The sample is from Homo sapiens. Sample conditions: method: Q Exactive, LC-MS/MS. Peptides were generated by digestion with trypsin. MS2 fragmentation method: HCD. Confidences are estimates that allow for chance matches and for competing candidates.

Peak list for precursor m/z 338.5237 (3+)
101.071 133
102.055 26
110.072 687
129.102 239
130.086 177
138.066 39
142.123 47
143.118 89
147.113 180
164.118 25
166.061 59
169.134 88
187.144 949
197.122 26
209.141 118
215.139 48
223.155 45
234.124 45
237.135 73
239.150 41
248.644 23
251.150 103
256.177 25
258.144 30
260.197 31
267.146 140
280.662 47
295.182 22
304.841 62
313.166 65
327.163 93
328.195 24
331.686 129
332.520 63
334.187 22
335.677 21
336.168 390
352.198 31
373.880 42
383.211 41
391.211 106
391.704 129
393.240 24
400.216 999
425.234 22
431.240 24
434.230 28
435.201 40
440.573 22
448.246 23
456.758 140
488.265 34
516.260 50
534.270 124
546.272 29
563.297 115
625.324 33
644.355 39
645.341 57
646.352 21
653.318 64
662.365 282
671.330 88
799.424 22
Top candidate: TLHVRMEK
Probability correct: 99%
Precursor mass error: +0.5 ppm
Explained intensity: 74%
Matched peaks:
y1	147.11
y4	563.30
y5	662.37
y5 2+	331.69
y6	799.42
y6 2+	400.22
y6 3+	267.15
y7 2+	456.76
y7 3+	304.84
b2	215.14
b3	352.20
b7 2+	434.23
y1-H2O	129.10
y1-NH3	130.09
y2-H2O	258.14
y4-NH3	546.27
y5-H2O	644.36
y5-NH3	645.34
y6-H2O 2+	391.21
y6-NH3 2+	391.70
y7-NH3 2+	448.25
b3-H2O	334.19
b5-H2O 2+	295.18
a2	187.14
parent-H2O 3+	332.52
internal-HV-CO	209.14
internal-LH-CO	223.16
internal-HV	237.14
internal-LH	251.15
internal-VR	256.18
internal-VRME	516.26
imm(E)	102.06
imm(H)	110.07